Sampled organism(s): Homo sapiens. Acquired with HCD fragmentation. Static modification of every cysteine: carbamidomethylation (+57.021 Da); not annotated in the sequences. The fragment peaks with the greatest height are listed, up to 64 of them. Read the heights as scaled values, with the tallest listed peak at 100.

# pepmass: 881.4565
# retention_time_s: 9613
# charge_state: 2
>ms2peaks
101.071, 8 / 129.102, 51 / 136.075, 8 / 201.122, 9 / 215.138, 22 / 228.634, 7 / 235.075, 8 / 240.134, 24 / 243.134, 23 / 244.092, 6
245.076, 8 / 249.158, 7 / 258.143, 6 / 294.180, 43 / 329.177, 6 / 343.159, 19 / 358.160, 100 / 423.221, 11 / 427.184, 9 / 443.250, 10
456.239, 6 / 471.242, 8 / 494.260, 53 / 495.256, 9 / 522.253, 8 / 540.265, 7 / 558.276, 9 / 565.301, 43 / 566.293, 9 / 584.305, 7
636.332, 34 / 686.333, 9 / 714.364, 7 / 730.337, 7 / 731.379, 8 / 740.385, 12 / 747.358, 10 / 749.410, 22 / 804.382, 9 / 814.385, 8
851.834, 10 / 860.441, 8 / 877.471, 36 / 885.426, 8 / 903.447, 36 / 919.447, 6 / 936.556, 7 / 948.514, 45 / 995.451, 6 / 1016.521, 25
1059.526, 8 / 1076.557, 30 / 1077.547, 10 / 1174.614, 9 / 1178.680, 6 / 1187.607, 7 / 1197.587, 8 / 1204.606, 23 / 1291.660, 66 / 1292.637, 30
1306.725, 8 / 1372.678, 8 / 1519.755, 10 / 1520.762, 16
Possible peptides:
  IQ(deam)DLSQQAQLAAAEKF, 0.99
Molecular formula: C77H124N20O27; Theoretical neutral mass: 1760.8945 Da; Backbone bonds with an ion: 13 of 15; Protein's organism: Homo sapiens
Assigned peaks:
* 101.07 = immonium Q
* 201.12 = int. LS
* 215.14 = a2+
* 240.13 = int. EK-H2O
* 243.13 = b2+
* 245.08 = int. Q(deam)D
* 258.14 = int. EK
* 294.18 = y2+
* 343.16 = int. AAAE
* 358.16 = b3+
* 423.22 = y3+
* 443.25 = a4+
* 471.24 = b4+
* 494.26 = y4+
* 540.27 = b5-H2O+
* 558.28 = b5+
* 565.30 = y5+
* 636.33 = y6+
* 686.33 = b6+
* 749.41 = y7+
* 814.39 = b7+
* 860.44 = y8-NH3+
* 877.47 = y8+
* 885.43 = b8+
* 948.51 = y9+
* 1059.53 = y10-NH3+
* 1076.56 = y10+
* 1187.61 = y11-NH3+
* 1291.66 = y12+
* 1519.76 = y14+
* 1520.76 = y14+ iso1